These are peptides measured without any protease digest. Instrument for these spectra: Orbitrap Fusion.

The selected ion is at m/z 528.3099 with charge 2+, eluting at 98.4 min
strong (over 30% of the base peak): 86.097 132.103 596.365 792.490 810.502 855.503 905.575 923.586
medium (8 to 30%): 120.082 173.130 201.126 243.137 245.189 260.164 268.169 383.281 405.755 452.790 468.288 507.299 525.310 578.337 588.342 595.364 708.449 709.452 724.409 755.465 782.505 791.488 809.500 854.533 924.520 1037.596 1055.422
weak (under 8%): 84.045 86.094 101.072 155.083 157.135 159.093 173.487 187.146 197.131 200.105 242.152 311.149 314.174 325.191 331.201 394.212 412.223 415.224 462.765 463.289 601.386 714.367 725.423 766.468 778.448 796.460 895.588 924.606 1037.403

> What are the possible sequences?
SLPGLGSIAQL, very strong

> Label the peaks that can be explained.
immonium Q-NH3 84.05, immonium L/I 86.10, immonium Q 101.07, y1 132.10, a2 173.13, b2 201.13, y2-H2O 242.15, y2-NH3 243.14, y2 260.16, int. LPG 268.17, y3-NH3 314.17, int. PGLG 325.19, y3 331.20, int. PGLGS 412.22, b5 468.29, b6-H2O 507.30, b6 525.31, y6 588.34, b8 725.42, b9-H2O 778.45, b9 796.46, y9 855.50, b10 924.52